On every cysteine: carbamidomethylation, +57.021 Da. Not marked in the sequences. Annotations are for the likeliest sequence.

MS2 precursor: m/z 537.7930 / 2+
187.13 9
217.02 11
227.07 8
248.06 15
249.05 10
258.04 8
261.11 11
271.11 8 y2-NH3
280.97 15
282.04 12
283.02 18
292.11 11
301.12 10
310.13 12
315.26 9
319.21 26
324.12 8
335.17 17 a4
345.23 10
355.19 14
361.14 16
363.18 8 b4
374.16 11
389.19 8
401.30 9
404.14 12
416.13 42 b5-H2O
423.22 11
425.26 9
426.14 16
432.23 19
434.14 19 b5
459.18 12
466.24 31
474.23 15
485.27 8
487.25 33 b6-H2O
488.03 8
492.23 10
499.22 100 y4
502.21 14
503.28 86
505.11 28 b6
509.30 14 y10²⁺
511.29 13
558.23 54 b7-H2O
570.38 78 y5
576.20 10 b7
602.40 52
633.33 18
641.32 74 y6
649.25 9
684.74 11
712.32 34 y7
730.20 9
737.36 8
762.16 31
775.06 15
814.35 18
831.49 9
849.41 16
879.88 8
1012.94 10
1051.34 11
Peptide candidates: {"GTGFAAAPNLR": 0.99}
Explained intensity: 41% | Residues whose order the peaks leave open: T2-F4, P8-R11

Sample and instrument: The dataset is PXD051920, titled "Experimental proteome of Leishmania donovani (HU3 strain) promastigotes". The sample was taken from Leishmania donovani. The sample: strain: HU3; material: promastigote cells; time: mid-logarithmic growth phase; medium: RPMI with 10% fetal bovine serum and hemin. Proteolysis: trypsin. What were the spectra measured on? LTQ Orbitrap Velos. The fragment scans are low resolution (about ±0.5 m/z).